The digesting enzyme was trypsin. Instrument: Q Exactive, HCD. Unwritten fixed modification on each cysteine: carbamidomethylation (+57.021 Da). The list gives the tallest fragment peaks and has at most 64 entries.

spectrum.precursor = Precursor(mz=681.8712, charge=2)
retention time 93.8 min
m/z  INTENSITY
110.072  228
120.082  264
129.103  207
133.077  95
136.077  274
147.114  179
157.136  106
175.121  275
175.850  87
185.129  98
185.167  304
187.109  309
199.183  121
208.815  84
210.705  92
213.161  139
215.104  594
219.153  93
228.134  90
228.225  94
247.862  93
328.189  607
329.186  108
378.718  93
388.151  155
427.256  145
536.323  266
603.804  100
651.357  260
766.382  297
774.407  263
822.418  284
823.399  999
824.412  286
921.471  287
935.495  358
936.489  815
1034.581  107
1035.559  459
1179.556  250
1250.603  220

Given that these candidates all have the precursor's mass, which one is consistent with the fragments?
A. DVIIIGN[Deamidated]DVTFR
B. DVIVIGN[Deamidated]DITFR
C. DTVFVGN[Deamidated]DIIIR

Candidate B. How many b and y ions does each candidate match? 4 for A, 10 for B and 1 for C.

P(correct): 99%
Ions assigned: 175.121: y1, 536.323: y4, 651.357: y5, 766.382: y6, 823.399: y7, 936.489: y8, 1035.559: y9, 215.104: b2, 328.189: b3, 427.256: b4, 187.109: a2, 185.167: internal-VI-CO, 213.161: internal-VI, 120.082: immonium F